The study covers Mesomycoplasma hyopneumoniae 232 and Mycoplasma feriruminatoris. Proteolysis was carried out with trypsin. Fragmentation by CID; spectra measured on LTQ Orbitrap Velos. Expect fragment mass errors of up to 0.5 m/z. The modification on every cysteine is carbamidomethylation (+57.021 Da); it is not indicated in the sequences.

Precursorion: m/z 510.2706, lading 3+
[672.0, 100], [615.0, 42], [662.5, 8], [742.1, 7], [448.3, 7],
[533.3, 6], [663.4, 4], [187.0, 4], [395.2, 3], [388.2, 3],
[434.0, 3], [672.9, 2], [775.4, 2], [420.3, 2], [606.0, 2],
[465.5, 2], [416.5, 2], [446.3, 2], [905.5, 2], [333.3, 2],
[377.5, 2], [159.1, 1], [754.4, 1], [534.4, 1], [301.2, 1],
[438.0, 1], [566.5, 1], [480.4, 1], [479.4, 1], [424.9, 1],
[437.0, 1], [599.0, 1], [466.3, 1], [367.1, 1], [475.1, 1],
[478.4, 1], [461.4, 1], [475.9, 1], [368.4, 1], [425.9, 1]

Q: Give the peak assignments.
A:
533.3	y5
662.5	y6
775.4	y7
388.2	y7++
615.0	y11++
672.0	y12++
448.3	y12+++
187.0	b2
754.4	b7
606.0	y11-H2O++
534.4	y5 iso1
663.4	y6 iso1

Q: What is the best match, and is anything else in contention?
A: {"GENPRAELESLVSK": 0.99}